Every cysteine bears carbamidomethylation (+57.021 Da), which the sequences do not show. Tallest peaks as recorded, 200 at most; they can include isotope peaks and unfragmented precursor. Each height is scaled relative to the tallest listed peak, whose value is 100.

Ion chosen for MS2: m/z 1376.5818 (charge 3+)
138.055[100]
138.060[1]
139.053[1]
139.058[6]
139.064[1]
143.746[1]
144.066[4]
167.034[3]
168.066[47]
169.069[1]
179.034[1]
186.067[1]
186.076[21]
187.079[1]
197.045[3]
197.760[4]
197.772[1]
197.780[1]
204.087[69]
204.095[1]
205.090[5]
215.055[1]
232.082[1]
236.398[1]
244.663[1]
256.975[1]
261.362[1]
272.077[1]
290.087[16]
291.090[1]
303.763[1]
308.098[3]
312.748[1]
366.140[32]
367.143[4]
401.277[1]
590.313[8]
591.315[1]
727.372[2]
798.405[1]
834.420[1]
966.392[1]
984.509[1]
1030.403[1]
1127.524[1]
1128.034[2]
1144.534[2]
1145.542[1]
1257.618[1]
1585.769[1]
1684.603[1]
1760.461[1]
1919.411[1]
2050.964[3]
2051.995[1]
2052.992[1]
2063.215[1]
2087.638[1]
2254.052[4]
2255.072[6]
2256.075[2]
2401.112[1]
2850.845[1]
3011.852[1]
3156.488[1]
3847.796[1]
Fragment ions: none made
Matches: no reliable match
Measured neutral mass: 4126.724 Da

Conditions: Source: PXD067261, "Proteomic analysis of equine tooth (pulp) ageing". This sample is of Equus caballus origin. Experimental condition: material: dental pulp of cheek tooth; extract: guanidine hydrochloride extract. enzyme=trypsin. Analysis was carried out on Q Exactive HF.